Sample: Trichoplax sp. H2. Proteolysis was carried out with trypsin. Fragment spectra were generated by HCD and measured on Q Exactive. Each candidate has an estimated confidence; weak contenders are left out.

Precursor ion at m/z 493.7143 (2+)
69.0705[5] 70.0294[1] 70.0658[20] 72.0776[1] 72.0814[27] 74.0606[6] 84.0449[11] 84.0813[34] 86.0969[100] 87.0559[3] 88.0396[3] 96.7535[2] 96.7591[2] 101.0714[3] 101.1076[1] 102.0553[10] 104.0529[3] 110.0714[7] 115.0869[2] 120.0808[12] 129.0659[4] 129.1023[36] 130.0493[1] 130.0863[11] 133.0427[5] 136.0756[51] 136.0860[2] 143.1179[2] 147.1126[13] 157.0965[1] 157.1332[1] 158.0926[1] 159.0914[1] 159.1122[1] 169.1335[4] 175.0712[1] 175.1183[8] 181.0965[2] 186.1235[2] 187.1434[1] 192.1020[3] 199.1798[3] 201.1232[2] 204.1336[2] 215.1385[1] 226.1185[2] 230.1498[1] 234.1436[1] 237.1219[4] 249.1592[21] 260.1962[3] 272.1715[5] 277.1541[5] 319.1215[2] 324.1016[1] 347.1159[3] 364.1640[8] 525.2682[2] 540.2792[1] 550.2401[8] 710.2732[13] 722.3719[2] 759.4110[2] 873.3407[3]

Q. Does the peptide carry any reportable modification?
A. Yes. Present: carbamidomethylation on C3 and carbamidomethylation on C5.

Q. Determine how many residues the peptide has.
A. Its length is 7 residues.

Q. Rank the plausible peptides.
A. IYC[+57.0215]WC[+57.0215]GK (99%)

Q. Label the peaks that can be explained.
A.
imm(K-NH3)	84.0813
imm(L/I)	86.0969
imm(K)	101.1076
y1-H2O	129.1023
y1-NH3	130.0863
imm(C(cam))	133.0427
imm(Y)	136.0756
y1	147.1126
imm(W)	159.0914
y2-H2O	186.1235
y2	204.1336
a2	249.1592
b2	277.1541
internal C[+57.0215]W-CO	319.1215
internal YC[+57.0215]	324.1016
internal C[+57.0215]W	347.1159
y3	364.1640
y4	550.2401
y5	710.2732
y6	873.3407

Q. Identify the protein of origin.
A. HP domain-containing protein (TRIADDRAFT_29352, B3S5C5, Trichoplax adhaerens), residues 169 to 175 (not unique: other genes encoding it, 2).

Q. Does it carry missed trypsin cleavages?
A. Zero missed sites.

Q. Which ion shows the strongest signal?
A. m/z 86.0969 = imm(L/I); the immonium ion of leucine or isoleucine.

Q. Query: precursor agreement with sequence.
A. m/z (calc) = 493.7148; error = -1.0 ppm.